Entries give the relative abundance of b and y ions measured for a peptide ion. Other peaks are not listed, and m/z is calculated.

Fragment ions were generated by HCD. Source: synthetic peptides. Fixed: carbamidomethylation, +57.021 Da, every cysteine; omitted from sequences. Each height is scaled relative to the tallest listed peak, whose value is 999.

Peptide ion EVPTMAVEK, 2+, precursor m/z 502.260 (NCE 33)
  147.113 : 453 "y1"
  229.118 : 143 "b2"
  276.155 : 150 "y2"
  375.224 : 139 "y3"
  388.205 : 999 "y7 2+"
  446.261 : 206 "y4"
  577.301 : 441 "y5"
  629.296 : 87 "b6"
  678.349 : 660 "y6"
  775.402 : 756 "y7"
  874.470 : 34 "y8"

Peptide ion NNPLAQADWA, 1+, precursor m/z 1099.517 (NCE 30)
  229.093 : 999 "b2"
  326.146 : 974 "b3"
  439.230 : 942 "b4"
  510.267 : 807 "b5"
  638.326 : 409 "b6"
  709.363 : 429 "b7"
  871.431 : 559 "y8"

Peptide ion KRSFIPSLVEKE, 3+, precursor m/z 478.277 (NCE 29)
  148.060 : 152 "y1"
  252.637 : 20 "y4 2+"
  260.156 : 32 "b4 2+"
  276.155 : 184 "y2"
  285.203 : 10 "b2"
  309.179 : 39 "y5 2+"
  316.698 : 332 "b5 2+"
  352.695 : 6 "y6 2+"
  365.224 : 118 "b6 2+"
  372.235 : 9 "b3"
  401.221 : 999 "y7 2+"
  405.198 : 149 "y3"
  408.740 : 120 "b7 2+"
  457.763 : 6 "y8 2+"
  465.282 : 102 "b8 2+"
  504.266 : 218 "y4"
  514.816 : 41 "b9 2+"
  519.304 : 125 "b4"
  579.338 : 39 "b10 2+"
  617.350 : 173 "y5"
  632.388 : 612 "b5"
  643.385 : 21 "b11 2+"
  704.383 : 230 "y6"
  801.435 : 350 "y7"
  816.473 : 41 "b7"
  929.557 : 21 "b8"
  1028.625 : 7 "b9"
  1157.668 : 11 "b10"